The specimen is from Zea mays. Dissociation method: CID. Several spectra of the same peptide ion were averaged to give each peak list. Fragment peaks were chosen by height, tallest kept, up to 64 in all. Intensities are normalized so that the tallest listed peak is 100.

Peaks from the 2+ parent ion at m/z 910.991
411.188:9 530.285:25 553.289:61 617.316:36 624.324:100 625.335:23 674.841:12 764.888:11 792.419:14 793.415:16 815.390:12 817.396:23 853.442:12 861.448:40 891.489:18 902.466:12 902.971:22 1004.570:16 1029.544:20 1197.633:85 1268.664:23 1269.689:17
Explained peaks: 530.285 y5, 617.316 y6, 817.396 y8, 1029.544 y10, 1197.633 y12, 1268.664 y13, 861.448 y17^2, 553.289 b5, 624.324 b6, 792.419 b8, 891.489 b9, 1004.570 b10, 902.466 parent-NH3^2, 625.335 b6 13C, 902.971 parent-NH3^2 13C
Peptide: VPLNEAPAVLAESPSAQK (confidence 90%)
Share of listed intensity explained: 85%
Cleavages seen: 8 of 17
Order not fixed by the main ion series: P2-E5, P7-A8, A11-E12, P14-K18